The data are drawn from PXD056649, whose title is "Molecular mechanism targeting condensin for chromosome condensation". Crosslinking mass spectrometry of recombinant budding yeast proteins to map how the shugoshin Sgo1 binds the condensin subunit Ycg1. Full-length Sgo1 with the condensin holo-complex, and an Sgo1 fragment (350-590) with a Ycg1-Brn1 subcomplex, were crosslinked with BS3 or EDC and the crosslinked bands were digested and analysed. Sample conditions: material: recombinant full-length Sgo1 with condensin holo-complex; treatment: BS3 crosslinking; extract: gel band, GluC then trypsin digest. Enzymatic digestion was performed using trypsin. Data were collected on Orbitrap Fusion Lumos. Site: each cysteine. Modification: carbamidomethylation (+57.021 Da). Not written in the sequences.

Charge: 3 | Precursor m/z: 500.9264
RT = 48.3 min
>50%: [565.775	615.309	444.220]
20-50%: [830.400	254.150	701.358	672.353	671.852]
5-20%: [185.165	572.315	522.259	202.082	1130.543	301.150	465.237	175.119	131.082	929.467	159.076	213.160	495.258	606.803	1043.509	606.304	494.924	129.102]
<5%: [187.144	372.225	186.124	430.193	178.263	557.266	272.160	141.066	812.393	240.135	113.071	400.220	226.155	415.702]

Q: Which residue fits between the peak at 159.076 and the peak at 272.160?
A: They sit 113.084 apart, and that matches leucine or isoleucine (L/I) (residue mass 113.084).

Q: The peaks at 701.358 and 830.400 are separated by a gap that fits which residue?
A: The spacing of 129.042 matches glutamate (E), whose residue mass is 129.043.

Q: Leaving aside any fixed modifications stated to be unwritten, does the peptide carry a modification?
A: No modifications to list.

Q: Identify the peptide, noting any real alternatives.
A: GTIVSNVEEKPGDR
Confidence in the match: 99%

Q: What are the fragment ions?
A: 565.775 = y10²⁺; 615.309 = y11²⁺; 444.220 = y4; 830.400 = y7; 254.150 = b3-H2O; 701.358 = y6; 672.353 = y12²⁺ M+1; 671.852 = y12²⁺; 185.165 = internal IV-CO; 522.259 = y9²⁺; 202.082 = internal SN; 1130.543 = y10; 301.150 = internal VSN; 465.237 = y8²⁺; 175.119 = y1; 131.082 = a2; 159.076 = b2; 213.160 = internal IV; 495.258 = precursor-H2O³⁺ M+1; 606.803 = y11-H2O²⁺ M+1; 1043.509 = y9; 606.304 = y11-H2O²⁺; 494.924 = precursor-H2O³⁺; 430.193 = internal SNVE; 557.266 = y10-NH3²⁺; 272.160 = b3; 141.066 = b2-H2O; 812.393 = y7-H2O; 400.220 = internal VSNV; 226.155 = internal KP; 415.702 = y7²⁺

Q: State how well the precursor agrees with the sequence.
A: Theoretical m/z = 500.9266, thus error = -0.4 ppm.

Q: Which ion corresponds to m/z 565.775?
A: m/z 565.775 is identified as y10²⁺, representing the last 10 residues (SNVEEKPGDR), charge 2+.

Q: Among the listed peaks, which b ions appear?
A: b2 and b3.